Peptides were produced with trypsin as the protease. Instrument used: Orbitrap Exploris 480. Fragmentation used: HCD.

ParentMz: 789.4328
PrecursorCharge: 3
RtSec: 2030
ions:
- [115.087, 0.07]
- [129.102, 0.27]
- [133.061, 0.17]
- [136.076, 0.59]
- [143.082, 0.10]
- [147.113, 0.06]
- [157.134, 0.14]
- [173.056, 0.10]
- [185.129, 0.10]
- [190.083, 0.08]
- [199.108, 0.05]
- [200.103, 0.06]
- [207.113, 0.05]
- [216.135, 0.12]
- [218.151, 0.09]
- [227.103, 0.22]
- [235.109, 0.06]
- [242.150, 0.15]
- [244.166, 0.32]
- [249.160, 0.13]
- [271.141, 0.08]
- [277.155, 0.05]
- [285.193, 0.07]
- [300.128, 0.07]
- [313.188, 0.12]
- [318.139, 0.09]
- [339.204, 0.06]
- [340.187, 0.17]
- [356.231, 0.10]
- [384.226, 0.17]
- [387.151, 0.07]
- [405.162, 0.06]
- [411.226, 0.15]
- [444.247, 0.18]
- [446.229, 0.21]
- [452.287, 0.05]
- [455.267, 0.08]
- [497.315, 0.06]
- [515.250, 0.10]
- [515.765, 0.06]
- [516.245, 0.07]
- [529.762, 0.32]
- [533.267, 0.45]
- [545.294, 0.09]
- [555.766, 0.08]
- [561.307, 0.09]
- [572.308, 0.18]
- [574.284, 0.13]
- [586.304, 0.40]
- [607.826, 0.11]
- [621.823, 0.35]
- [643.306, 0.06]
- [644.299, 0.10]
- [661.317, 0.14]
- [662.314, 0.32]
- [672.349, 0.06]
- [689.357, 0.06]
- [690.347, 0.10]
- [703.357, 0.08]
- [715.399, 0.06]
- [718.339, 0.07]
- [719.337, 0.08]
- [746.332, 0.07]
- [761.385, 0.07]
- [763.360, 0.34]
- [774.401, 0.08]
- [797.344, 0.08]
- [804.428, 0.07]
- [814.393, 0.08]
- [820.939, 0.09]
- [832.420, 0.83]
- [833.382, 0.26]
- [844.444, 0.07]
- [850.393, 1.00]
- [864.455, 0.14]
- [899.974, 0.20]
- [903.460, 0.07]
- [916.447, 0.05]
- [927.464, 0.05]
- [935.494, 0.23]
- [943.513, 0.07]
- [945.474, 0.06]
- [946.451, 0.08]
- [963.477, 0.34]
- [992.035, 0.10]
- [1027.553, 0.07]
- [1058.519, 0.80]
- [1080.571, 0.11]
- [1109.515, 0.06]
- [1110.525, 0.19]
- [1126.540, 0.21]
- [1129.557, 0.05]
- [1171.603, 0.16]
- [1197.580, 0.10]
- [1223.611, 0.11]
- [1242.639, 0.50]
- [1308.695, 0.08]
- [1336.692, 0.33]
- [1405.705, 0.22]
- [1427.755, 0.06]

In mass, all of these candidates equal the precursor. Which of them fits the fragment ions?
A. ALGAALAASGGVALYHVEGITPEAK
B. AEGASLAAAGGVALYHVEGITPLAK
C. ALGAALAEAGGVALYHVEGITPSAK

A, i.e. ALGAALAASGGVALYHVEGITPEAK. Ion matches (b and y): 20 for A, 2 for B and 11 for C.

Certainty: near certain
Fragment assignments:
  129.102 y1-H2O
  136.076 Imm-Y
  147.113 y1
  157.134 a2
  185.129 b2
  218.151 y2
  242.150 b3
  285.193 a4
  313.188 b4
  356.231 a5
  384.226 b5
  444.247 y4
  497.315 b6
  545.294 y5
  715.399 y7
  820.939 y16^2
  844.444 y8
  864.455 y17^2
  899.974 y18^2
  935.494 y19^2
  943.513 y9
  992.035 y20^2
  1027.553 y21^2
  1080.571 y10
  1427.755 y13
Likely interfering peptide: AAEDKFGLPEIAYISTESKQGN, 3+, precursor 790.06. Ions: y1 133.061, b2 143.082, y2 190.083, y3 318.139, b4 387.151, b5 515.250, y5 533.267, b6 662.314, b7 719.337, y7 763.360, b8 832.420, y8 850.393, y9 963.477, b10 1058.519, y10 1126.540, b11 1171.603, y11 1197.580, b12 1242.639, b13 1405.705